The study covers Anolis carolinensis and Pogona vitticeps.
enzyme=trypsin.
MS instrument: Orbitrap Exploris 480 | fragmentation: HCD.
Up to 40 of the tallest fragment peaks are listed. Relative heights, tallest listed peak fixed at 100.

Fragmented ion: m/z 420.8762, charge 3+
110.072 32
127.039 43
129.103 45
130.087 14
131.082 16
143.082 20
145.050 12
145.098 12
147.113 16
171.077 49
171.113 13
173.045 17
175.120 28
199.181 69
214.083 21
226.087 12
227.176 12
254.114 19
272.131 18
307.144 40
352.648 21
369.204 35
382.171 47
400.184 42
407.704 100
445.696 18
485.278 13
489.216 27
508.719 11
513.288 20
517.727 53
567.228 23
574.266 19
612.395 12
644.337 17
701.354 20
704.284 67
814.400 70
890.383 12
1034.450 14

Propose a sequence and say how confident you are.
  ILGSSVHMEC[Carbamidomethyl]K: almost certain

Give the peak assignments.
a2	199.18
y5	704.28
y9²⁺	517.73
y1-H2O	129.10
y2	307.14
H immonium	110.07
y8²⁺	489.22
y4	567.23
y5²⁺	352.65
y10²⁺	574.27
y7²⁺	445.70
y1	147.11
y1-NH3	130.09
y9	1034.45
b2	227.18
y7	890.38
y9-H2O²⁺	508.72